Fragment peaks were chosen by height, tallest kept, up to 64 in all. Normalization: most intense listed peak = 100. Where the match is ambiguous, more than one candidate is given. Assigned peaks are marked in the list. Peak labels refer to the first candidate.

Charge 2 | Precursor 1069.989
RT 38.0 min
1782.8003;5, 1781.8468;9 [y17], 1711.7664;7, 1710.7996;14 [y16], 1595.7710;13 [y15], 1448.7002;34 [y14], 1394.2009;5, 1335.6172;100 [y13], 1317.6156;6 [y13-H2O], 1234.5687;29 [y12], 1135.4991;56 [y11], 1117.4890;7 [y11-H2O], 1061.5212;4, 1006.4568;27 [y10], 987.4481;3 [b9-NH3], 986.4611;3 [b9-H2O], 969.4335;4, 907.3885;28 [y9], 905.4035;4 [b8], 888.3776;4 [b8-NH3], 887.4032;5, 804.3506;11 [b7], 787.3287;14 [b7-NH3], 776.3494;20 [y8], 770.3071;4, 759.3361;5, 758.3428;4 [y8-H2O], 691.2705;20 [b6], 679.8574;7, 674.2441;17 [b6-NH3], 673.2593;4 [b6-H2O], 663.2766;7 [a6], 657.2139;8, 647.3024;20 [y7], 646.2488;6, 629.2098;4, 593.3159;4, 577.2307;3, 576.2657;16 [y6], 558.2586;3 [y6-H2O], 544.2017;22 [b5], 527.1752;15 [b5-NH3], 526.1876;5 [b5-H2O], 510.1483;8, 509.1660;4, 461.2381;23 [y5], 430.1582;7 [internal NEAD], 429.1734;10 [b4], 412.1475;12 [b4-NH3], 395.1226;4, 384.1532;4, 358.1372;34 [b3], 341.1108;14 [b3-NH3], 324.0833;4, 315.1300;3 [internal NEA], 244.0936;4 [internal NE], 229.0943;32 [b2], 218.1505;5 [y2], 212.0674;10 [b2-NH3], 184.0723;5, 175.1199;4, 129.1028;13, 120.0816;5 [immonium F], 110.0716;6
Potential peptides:
1. NNEADFITVEVMEADGGEKA (99%)
PTMs: none; Theoretical neutral mass: 2137.9474 Da; Bond coverage: 15 of 19; From protein: Ferrous iron transport protein A, putative (DVU_2572, Q728N1); Protein positions: 67-86; Protein's organism: Nitratidesulfovibrio vulgaris; Neutral mass: 2137.963 Da; Residues whose order the peaks leave open: G16-E18, K19-A20

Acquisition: The study's record names Nitratidesulfovibrio vulgaris str. Hildenborough and Methanococcus maripaludis S2. The sample: material: whole cells; medium: CCMA medium, anaerobic, 37 °C; time: stationary phase. The protease used was trypsin. Fragmentation: HCD; instrument: Orbitrap Exploris 480.